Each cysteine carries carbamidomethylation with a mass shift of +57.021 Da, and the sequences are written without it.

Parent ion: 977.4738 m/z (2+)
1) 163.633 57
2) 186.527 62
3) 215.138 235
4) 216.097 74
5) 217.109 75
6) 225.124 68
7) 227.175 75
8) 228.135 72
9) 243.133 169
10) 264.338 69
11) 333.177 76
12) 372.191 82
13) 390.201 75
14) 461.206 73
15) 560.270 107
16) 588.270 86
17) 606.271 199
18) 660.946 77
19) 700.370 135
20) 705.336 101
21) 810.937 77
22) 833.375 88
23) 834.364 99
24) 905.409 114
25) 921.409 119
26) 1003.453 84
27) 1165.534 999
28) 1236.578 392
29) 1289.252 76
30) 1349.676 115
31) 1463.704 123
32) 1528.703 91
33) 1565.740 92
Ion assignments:
a2	215.138
internal-TN	216.097
b2-H2O	225.124
internal-NL	228.135
b2	243.133
y3	333.177
b3-H2O	372.191
b3	390.201
y9^2	461.206
internal-PFSEV	560.270
b5-NH3	588.270
y6	606.271
b6-H2O	700.370
y7	705.336
y9	921.409
y11	1165.534
y12	1236.578
y13	1349.676
y14	1463.704
Rank 1: EIFTNLAPFSEVSADGEK - 99%
Mods: none
Theoretical neutral mass: 1952.9367 Da
Mass error: -1.9 ppm
Share of listed intensity explained: 74%
Cleavages seen: 10 of 17
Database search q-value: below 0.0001

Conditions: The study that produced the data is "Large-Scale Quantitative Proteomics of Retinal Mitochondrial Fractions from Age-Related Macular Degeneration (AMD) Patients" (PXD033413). Sample origin: Homo sapiens. Recorded for this sample: material: retinal pigment epithelium, organelle-enriched fraction; clinical group: early AMD (Minnesota Grading System stage 2). Cleaved with trypsin. MS instrument: Orbitrap Fusion Lumos.